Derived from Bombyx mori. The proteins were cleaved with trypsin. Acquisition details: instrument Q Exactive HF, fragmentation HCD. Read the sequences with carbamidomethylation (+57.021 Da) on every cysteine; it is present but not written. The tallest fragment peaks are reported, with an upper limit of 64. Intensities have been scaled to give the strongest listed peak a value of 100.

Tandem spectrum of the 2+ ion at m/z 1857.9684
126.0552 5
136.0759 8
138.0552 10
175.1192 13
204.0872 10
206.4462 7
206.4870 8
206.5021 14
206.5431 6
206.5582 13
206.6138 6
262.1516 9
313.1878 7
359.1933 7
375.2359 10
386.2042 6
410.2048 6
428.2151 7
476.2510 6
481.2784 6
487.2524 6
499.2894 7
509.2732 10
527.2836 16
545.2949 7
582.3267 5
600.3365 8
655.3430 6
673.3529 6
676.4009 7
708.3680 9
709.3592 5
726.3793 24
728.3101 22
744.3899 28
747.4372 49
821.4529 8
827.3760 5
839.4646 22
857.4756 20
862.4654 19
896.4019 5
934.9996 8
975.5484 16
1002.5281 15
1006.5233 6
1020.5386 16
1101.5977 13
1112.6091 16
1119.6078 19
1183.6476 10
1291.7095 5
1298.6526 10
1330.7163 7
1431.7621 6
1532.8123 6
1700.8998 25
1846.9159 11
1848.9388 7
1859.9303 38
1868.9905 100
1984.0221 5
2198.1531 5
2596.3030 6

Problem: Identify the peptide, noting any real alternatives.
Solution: GSITSVQAIYVPADDLTDPAPATTFAHLDATTVLSR
Chance of being right: 99%

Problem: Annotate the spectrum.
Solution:
136.0759	imm. Y
175.1192	y1
262.1516	y2
313.1878	int QAI
359.1933	b4
375.2359	y3
386.2042	int SVQA
428.2151	b5-H2O
476.2510	int QAIY
527.2836	b6-H2O
545.2949	b6
655.3430	b7-H2O
673.3529	b7
676.4009	y6
726.3793	b8-H2O
744.3899	b8
747.4372	y7
839.4646	b9-H2O
857.4756	b9
862.4654	y8
934.9996	y18++
975.5484	y9
1002.5281	b10-H2O
1020.5386	b10
1101.5977	b11-H2O
1112.6091	y10
1119.6078	b11
1183.6476	y11
1298.6526	y25++
1330.7163	y12
1431.7621	y13
1532.8123	y14
1700.8998	y16
1846.9159	b18
1848.9388	precursor-H2O++
1868.9905	y18
1984.0221	y19
2198.1531	y21
2596.3030	y25